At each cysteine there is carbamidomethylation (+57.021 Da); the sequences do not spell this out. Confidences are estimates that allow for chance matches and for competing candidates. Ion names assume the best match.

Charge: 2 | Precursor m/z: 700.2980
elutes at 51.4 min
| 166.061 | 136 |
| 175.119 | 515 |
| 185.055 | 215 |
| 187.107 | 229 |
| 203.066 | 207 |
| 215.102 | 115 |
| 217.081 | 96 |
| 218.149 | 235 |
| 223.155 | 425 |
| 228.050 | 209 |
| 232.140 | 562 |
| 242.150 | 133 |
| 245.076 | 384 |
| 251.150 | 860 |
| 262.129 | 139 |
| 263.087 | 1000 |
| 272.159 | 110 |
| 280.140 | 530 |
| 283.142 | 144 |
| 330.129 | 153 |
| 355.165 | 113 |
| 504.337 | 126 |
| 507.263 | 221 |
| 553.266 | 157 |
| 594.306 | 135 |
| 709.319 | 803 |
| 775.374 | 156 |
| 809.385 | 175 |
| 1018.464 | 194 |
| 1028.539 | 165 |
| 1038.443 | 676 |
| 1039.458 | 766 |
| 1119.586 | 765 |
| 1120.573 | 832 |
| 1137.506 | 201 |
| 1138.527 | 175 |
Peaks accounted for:
263.09 → y2
251.15 → b2
507.26 → b5
594.31 → b6
709.32 → b7
355.17 → b7^2
1038.44 → b10
1137.51 → b11
245.08 → y2-H2O
223.16 → a2
242.15 → LAG internal
330.13 → DVD internal
Putative IDs:
1. HLAGQSDVDDVDE (90%)
Modifications: none | Molecular formula: C56H86N16O26 | Mass error: -6.0 ppm | Matched intensity: 42% | Backbone bonds with an ion: 6 of 12 | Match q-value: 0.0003 | Neutral mass: 1398.581 Da | Order not fixed by the main ion series: H1-L2, A3-Q5, V8-D10, D12-E13

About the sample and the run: The study covers Alteromonas macleodii and Ruegeria pomeroyi DSS-3. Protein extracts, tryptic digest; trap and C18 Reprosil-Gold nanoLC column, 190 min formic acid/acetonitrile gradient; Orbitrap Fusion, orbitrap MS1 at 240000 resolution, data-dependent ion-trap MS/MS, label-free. Sample conditions: strain: DSS-3; material: cells; medium: acetate. Cleaved with trypsin. Instrument for these spectra: Orbitrap Fusion.